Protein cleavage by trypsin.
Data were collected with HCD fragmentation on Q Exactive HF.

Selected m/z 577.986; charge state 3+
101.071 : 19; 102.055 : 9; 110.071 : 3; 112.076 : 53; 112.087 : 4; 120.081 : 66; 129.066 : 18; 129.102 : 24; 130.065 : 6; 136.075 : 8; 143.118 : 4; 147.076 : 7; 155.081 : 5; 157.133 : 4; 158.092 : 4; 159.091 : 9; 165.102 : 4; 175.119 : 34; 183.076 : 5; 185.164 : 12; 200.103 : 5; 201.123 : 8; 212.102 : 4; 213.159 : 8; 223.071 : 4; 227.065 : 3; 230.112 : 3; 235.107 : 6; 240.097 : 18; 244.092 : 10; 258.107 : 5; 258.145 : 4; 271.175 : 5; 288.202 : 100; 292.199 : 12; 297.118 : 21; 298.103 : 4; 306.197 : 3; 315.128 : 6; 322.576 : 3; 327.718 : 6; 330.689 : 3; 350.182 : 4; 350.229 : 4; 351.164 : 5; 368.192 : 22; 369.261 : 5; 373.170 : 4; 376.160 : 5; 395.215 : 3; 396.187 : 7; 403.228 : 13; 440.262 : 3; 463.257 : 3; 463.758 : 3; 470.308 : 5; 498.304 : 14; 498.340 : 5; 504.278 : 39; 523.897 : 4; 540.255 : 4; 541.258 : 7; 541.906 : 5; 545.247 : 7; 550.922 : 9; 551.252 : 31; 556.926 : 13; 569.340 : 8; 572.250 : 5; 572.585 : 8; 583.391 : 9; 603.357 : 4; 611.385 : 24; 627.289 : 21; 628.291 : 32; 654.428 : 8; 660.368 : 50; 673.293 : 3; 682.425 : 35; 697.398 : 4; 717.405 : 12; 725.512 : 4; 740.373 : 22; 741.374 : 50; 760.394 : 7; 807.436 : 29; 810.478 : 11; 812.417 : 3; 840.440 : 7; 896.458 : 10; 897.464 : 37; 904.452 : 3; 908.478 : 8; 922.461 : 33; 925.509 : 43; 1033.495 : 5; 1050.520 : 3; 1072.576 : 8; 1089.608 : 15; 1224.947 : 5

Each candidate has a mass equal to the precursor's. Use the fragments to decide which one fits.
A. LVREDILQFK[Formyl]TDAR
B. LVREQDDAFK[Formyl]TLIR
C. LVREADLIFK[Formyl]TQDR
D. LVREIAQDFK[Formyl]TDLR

D = LVREIAQDFK[Formyl]TDLR.

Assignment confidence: 0.90
Peak labels: 175.119 -> y1 +R | 288.202 -> y2 +L | 403.228 -> y3 +D | 504.278 -> y4 +T | 660.368 -> y5 +K[Formyl] | 330.689 -> y5²⁺ | 807.436 -> y6 +F | 922.461 -> y7 +D | 1050.520 -> y8 +Q | 760.394 -> y12²⁺ | 213.159 -> b2 +LV | 369.261 -> b3 +R | 498.304 -> b4 +E | 611.385 -> b5 +I | 306.197 -> b5²⁺ | 682.425 -> b6 +A | 810.478 -> b7 +Q | 925.509 -> b8 +D | 463.257 -> b8²⁺ | 1072.576 -> b9 +F | 158.092 -> y1-NH3 | 271.175 -> y2-NH3 | 395.215 -> y6-H2O²⁺ | 904.452 -> y7-H2O | 1033.495 -> y8-NH3 | 908.478 -> b8-NH3 | 185.164 -> a2 | 470.308 -> a4 | 583.391 -> a5 | 654.428 -> a6 | 200.103 -> int. AQ | 244.092 -> int. QD | 258.145 -> int. K[Formyl]T | 315.128 -> int. AQD | 373.170 -> int. K[Formyl]TD | 101.071 -> imm Q | 102.055 -> imm E | 112.087 -> imm R-NH3 | 120.081 -> imm F | 463.758 -> b8²⁺ iso1